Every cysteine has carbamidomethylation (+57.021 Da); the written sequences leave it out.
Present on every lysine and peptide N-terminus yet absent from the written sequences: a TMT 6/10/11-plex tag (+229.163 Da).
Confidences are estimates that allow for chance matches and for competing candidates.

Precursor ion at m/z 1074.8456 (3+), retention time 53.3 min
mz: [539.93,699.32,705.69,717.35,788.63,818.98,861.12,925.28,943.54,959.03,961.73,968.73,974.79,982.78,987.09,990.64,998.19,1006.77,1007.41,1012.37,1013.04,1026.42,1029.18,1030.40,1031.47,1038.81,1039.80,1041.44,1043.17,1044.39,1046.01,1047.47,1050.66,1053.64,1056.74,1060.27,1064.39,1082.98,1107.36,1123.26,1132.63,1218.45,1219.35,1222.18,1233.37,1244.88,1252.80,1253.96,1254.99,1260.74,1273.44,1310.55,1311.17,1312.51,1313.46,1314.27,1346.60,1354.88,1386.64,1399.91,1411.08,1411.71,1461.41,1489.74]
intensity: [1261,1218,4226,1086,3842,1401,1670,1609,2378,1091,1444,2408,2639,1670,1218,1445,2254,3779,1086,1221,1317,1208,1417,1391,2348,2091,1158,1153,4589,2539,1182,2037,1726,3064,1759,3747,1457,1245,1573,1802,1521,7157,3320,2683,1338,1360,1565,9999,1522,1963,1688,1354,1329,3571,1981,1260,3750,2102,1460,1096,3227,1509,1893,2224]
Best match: GTLPGRVPADQSPAGSGAY[Phospho]EDVAGGAQTGGLG
Confidence: likely
Annotation: 1253.96 [b23++], 1218.45 [b22++], 788.63 [y10], 1346.60 [b26++], 861.12 [b16++], 925.28 [b18++], 990.64 [b8-NH3], 1310.55 [b25++], 539.93 [b9++], 699.32 [y9-H2O], 717.35 [y9]

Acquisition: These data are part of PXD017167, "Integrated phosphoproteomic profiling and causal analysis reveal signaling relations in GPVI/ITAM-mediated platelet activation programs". The specimen is from Homo sapiens. Recorded for this sample: material: washed platelets; clinical group: healthy; extract: phosphotyrosine immunoaffinity enriched peptides. The peptides come from proteins digested with trypsin. Spectra from Orbitrap Fusion ETD, fragmentation method CID. Fragments were measured at unit resolution, so match them within 0.5 m/z.